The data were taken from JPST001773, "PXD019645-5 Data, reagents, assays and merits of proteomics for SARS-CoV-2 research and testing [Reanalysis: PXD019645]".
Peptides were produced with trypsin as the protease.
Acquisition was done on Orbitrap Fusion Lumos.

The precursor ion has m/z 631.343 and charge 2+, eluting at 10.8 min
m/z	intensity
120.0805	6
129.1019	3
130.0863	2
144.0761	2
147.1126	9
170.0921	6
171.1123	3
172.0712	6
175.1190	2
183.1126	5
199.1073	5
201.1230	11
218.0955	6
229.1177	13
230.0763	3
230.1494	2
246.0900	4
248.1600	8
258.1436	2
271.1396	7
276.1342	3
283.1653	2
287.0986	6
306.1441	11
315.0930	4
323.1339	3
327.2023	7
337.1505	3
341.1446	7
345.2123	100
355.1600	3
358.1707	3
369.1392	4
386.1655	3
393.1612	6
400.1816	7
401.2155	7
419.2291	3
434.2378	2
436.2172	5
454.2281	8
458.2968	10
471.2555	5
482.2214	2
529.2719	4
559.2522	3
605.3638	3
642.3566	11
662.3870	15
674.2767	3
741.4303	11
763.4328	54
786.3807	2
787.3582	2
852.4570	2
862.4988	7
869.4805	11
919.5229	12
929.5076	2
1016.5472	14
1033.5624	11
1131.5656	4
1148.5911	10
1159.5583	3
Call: LDNGVTGFIPTK (very high, 99%)
Matched intensity: 73%; Backbone bonds with an ion: 11 of 11; Residues whose order the peaks leave open: none
Annotation: 147.1126 (y1) | 248.1600 (y2) | 345.2123 (y3) | 458.2968 (y4) | 605.3638 (y5) | 662.3870 (y6) | 763.4328 (y7) | 862.4988 (y8) | 919.5229 (y9) | 1033.5624 (y10) | 1148.5911 (y11) | 229.1177 (b2) | 400.1816 (b4) | 129.1019 (y1-H2O) | 130.0863 (y1-NH3) | 230.1494 (y2-H2O) | 327.2023 (y3-H2O) | 1016.5472 (y10-NH3) | 1131.5656 (y11-NH3) | 482.2214 (b5-NH3) | 786.3807 (b8-H2O) | 787.3582 (b8-NH3) | 201.1230 (a2) | 144.0761 (internal-NG-CO) | 171.1123 (internal-PT-CO) | 172.0712 (internal-NG) | 199.1073 (internal-PT) | 230.0763 (internal-DN) | 258.1436 (internal-GVT) | 271.1396 (internal-NGV) | 287.0986 (internal-DNG) | 306.1441 (internal-TGF) | 386.1655 (internal-DNGV) | 419.2291 (internal-TGFI) | 120.0805 (immonium F)
Probable second peptide in the scan: NMFQVIQPER [z=2] - 175.1190 (y1) | 246.0900 (b2) | 393.1612 (b3) | 401.2155 (y3) | 529.2719 (y4) | 642.3566 (y5) | 869.4805 (y7)